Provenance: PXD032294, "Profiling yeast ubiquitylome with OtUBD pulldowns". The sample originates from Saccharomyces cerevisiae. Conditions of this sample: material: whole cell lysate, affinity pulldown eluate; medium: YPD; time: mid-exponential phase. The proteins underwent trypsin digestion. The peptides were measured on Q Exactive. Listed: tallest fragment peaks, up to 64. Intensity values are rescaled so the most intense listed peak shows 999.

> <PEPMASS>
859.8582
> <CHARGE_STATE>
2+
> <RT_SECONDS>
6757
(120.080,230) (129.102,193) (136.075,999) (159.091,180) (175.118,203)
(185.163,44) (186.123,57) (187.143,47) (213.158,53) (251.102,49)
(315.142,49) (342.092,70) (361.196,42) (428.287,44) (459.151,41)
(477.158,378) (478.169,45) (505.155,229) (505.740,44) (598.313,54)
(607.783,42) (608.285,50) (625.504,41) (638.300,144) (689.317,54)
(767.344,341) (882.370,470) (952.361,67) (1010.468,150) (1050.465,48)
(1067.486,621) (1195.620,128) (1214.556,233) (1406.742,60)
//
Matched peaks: 175.118 (y1 +R); 361.196 (y2 +W); 638.300 (y4 +NY); 767.344 (y5 +E); 882.370 (y6 +D); 1010.468 (y7 +K); 505.740 (y7^2+); 1067.486 (y8 +G); 1214.556 (y9 +F); 607.783 (y9^2+); 689.317 (y10^2+ +Y); 342.092 (b3 +(pyro)-QDD); 505.155 (b4 +Y); 952.361 (b8); 1050.465 (y8-NH3); 477.158 (a4); 186.123 (int(GK)); 120.080 (imm F); 136.075 (imm Y); 159.091 (imm W); 608.285 (y9^2+ iso1)
Rank 1: (pyro)-QDDYFGKDENYWR (0.99)
Modifications: cyclisation to pyroglutamate on the N-terminus
Formula: C78H99N19O26
Precursor error: +0.6 ppm
Backbone bonds with an ion: 9 of 12
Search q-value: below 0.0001
Protein match: Mannosyl-oligosaccharide glucosidase (CWH41, P53008)
Taxon: Saccharomyces cerevisiae
Neutral mass: 1717.702 Da
Residues whose order the peaks leave open: Q1-D3, N10-Y11